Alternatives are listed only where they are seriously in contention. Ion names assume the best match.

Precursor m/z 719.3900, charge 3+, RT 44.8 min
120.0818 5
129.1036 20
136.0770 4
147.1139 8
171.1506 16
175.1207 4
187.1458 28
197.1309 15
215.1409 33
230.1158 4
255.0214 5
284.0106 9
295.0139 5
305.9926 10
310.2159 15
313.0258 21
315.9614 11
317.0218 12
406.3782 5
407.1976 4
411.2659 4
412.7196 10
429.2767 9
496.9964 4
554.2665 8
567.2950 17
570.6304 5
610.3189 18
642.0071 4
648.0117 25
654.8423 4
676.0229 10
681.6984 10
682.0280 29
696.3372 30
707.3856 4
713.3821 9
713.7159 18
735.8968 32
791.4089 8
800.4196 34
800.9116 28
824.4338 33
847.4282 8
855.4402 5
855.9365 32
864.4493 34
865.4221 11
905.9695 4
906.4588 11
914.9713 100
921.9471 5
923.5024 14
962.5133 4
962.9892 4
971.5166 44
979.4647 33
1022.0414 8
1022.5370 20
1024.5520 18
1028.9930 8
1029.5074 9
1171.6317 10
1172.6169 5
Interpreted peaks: 120.0818 imm. F, 175.1207 y(1), 187.1458 a(2), 197.1309 b(2)-H2O, 215.1409 b(2), 230.1158 internal TQ, 310.2159 b(3)-H2O, 411.2659 b(4)-H2O, 412.7196 y(7)++, 429.2767 b(4), 567.2950 y(5), 610.3189 y(16)+++, 648.0117 y(17)+++, 681.6984 y(18)+++, 696.3372 y(6), 707.3856 y(12)++, 713.3821 precursor-H2O+++, 713.7159 precursor-NH3+++, 735.8968 y(13)++, 791.4089 y(14)-H2O++, 800.4196 y(14)++, 824.4338 y(7), 855.4402 y(15)-H2O++, 855.9365 y(15)-NH3++, 864.4493 y(15)++, 905.9695 y(16)-H2O++, 906.4588 y(16)-NH3++, 914.9713 y(16)++, 923.5024 y(8), 962.5133 y(17)-H2O++, 971.5166 y(17)++, 1022.0414 y(18)++, 1024.5520 y(9), 1171.6317 y(10)
Rank 1: LTITQEGNKFTVKESSAFR
Certainty: 99%
Next best: none in contention
Bond coverage: 14 of 18
Order not shown by the fragments: N8-K9, S15-F18

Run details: Sample origin: Homo sapiens. The technique used to fragment the peptides was HCD.